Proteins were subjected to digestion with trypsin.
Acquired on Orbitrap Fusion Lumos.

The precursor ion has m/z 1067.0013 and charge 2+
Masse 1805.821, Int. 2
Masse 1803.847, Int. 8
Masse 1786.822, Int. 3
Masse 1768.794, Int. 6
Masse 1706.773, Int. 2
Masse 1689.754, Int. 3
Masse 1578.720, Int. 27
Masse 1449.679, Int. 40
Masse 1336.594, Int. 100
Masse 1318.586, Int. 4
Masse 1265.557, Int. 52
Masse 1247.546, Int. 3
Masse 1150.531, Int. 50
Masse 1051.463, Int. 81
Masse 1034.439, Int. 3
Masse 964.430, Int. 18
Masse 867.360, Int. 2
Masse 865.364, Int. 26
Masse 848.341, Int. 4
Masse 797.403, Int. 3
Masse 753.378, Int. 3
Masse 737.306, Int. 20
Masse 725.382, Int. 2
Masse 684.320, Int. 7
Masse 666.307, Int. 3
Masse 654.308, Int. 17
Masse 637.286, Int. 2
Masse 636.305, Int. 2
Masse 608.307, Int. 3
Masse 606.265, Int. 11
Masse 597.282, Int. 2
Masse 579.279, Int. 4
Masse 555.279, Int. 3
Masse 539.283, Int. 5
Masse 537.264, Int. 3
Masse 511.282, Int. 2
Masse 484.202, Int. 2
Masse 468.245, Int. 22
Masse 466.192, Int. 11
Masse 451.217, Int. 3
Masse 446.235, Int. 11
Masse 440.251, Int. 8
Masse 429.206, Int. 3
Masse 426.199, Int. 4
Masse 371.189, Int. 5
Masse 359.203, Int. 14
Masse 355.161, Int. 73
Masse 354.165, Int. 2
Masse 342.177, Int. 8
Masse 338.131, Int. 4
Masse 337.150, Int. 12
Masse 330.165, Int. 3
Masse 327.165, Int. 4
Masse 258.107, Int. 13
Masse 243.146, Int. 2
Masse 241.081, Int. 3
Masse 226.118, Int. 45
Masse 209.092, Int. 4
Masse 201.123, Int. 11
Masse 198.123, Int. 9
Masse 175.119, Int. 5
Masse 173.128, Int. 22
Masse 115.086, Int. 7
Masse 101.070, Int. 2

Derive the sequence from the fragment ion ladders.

Since the precursor at m/z 1067.0013 has charge 2+, its neutral mass is 2131.988 Da.

y ladder as read from the C-terminus, with water plus a proton (19.018) as the base:
y1 175.119: +156.101 = R
y3 359.203: +184.084 = maybe P + S; order not shown
y4 446.235: +87.032 = S
y5 606.265: +160.030 = C(+57.02)
y6 737.306: +131.041 = M
y7 865.364: +128.058 = Q
y8 964.430: +99.066 = V
y9 1051.463: +87.033 = S
y10 1150.531: +99.068 = V
y11 1265.557: +115.026 = D
y12 1336.594: +71.037 = A
y13 1449.679: +113.085 = L/I
y14 1578.720: +129.041 = E
y15 1706.773: +128.053 = Q
From the last y ion up to MH+: 426.22 = a stretch of undetermined residues

b ladder (N-terminus first), start = proton (1.007):
b2 201.123: +200.116 = maybe L/I + S, or T + V; order not shown
b3 330.165: +129.042 = E
b5 555.279: +225.114 = maybe P + Q; order not shown
b6 684.320: +129.041 = E
b7 797.403: +113.083 = L/I

Given the precursor mass, the b ion at 330.165 and the y ion at 1706.773 break bonds that are 97.06 apart: P

Sequence with mass gaps: [gap 200.116]EPQELADVSVQMC(cam)S[gap 184.084]R. I and L are not distinguished.

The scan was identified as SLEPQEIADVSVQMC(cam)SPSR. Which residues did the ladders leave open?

SL weighs 200.116, for the gap of 200.116.
PS weighs 184.085, for the gap of 184.084.
Peptide mass: 2131.988 Da (calculated).

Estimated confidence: confident, 99%
Peak labels:
| m/z | ion |
|---|---|
| 101.07 | immonium Q |
| 173.13 | a2 |
| 175.12 | y1 |
| 198.12 | int(PQ-CO) |
| 201.12 | b2 |
| 226.12 | int(PQ) |
| 258.11 | int(QE) |
| 330.17 | b3 |
| 337.15 | int(EPQ-H2O) |
| 342.18 | y3-NH3 |
| 355.16 | int(EPQ) |
| 359.20 | y3 |
| 371.19 | int(QEI) |
| 429.21 | y4-NH3 |
| 446.24 | y4 |
| 468.25 | int(LEPQ) |
| 484.20 | int(EPQE) |
| 537.26 | b5-H2O |
| 539.28 | int(PQEIA) |
| 555.28 | b5 |
| 606.27 | y5 |
| 654.31 | int(PQEIAD) |
| 666.31 | b6-H2O |
| 684.32 | b6 |
| 737.31 | y6 |
| 797.40 | b7 |
| 848.34 | y7-NH3 |
| 865.36 | y7 |
| 964.43 | y8 |
| 1034.44 | y9-NH3 |
| 1051.46 | y9 |
| 1150.53 | y10 |
| 1247.55 | y11-H2O |
| 1265.56 | y11 |
| 1318.59 | y12-H2O |
| 1336.59 | y12 |
| 1449.68 | y13 |
| 1578.72 | y14 |
| 1689.75 | y15-NH3 |
| 1706.77 | y15 |
| 1803.85 | y16 |